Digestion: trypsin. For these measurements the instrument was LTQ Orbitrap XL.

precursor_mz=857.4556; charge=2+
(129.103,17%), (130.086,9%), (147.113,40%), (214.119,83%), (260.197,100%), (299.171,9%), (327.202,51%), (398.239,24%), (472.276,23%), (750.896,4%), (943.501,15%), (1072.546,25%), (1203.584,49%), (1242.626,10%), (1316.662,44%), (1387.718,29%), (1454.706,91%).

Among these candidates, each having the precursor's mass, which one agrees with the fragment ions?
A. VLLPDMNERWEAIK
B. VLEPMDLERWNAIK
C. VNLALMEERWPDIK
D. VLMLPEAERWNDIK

Option: C; peptide: VNLALMEERWPDIK. Matched b and y ions: 3 for A, 3 for B, 14 for C and 3 for D.

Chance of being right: 0.99
Peak labels: 129.10: y1-H2O+ | 130.09: y1-NH3+ | 147.11: y1+ | 214.12: b2+ | 260.20: y2+ | 299.17: internal NLA | 327.20: b3+ | 398.24: b4+ | 472.28: y4+ | 750.90: y12++ | 943.50: y7+ | 1072.55: y8+ | 1203.58: y9+ | 1242.63: b10+ | 1316.66: y10+ | 1387.72: y11+ | 1454.71: b12+